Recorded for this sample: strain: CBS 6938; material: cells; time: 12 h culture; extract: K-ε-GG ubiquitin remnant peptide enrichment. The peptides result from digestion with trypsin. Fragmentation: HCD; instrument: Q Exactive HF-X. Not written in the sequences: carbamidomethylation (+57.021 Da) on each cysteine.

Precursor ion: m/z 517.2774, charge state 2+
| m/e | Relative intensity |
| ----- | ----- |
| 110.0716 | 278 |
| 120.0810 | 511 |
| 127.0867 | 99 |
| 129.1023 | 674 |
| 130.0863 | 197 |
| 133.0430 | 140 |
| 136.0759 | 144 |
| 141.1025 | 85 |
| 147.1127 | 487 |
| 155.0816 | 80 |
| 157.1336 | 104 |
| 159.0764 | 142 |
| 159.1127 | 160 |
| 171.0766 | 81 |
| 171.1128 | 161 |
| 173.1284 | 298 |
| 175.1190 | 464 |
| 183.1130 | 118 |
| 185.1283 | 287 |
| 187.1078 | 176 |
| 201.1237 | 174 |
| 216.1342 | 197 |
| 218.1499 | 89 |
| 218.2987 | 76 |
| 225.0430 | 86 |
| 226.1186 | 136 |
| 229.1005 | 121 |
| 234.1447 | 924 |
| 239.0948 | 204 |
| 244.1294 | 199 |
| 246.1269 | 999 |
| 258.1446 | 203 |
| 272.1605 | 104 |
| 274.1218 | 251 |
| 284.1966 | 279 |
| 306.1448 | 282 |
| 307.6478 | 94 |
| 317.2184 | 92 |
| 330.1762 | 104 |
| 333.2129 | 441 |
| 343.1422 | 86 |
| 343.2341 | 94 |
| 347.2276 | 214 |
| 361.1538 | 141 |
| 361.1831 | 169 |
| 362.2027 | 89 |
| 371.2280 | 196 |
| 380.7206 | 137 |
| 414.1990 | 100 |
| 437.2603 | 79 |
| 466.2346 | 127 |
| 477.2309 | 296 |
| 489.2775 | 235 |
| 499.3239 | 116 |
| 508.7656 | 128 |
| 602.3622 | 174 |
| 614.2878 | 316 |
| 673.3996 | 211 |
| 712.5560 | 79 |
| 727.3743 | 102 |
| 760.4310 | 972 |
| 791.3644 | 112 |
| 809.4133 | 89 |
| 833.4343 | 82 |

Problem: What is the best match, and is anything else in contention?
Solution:
  CLSAIKGER | very high

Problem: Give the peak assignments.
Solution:
mz,ion
133.04,a1
175.12,y1
246.13,a2
272.16,int. LSA
274.12,b2
343.14,b3-H2O
361.15,b3
361.18,y3
380.72,y7^2
437.26,y8^2
489.28,y4
508.77,precursor-NH3^2
602.36,y5
673.40,y6
760.43,y7

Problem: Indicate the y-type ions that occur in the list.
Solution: y1, y3, y4, y5, y6, y7 and y8.

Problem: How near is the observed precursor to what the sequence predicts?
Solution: A theoretical m/z of 517.2766 puts the error at +1.6 ppm.

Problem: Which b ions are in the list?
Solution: b2 and b3.

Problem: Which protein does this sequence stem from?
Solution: 6-phosphogluconate dehydrogenase, decarboxylating (A0A0F7SL06), residues 291 to 299.